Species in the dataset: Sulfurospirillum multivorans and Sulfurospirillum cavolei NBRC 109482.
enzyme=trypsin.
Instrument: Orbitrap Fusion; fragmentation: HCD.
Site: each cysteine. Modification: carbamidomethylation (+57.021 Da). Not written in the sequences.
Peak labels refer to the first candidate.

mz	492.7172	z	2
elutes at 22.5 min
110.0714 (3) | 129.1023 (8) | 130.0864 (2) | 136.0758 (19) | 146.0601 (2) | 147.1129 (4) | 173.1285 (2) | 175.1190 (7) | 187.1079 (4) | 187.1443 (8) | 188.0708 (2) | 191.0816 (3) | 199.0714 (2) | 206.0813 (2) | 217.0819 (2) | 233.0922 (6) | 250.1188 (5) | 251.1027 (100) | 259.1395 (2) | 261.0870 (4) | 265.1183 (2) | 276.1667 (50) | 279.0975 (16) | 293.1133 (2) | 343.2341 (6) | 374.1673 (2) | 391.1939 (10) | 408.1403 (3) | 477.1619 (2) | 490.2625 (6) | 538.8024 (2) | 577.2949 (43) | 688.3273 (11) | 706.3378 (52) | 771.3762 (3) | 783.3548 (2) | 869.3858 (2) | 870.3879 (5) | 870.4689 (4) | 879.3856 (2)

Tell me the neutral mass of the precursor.
983.420 Da = 2 × (m/z − 1.00728).

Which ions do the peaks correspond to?
a2	251.1027
y6	706.3378
y2	276.1667
y5	577.2949
imm Y	136.0758
b2	279.0975
y6-H2O	688.3273
y3	391.1939
y1	175.1190
y4	490.2625
SV internal	187.1079
b2-H2O	261.0870
b3	408.1403
y3-NH3	374.1673
YE internal	293.1133
y2-NH3	259.1395
ES internal	217.0819
ES-H2O internal	199.0714
b4-H2O	477.1619
YE-CO internal	265.1183

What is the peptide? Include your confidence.
DYESVDTR
Probability correct: 0.99

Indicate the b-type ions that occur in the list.
b2 and b3.

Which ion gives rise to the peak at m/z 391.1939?
Peak at m/z 391.1939, assigned y3: the last 3 residues (DTR), charge 1+.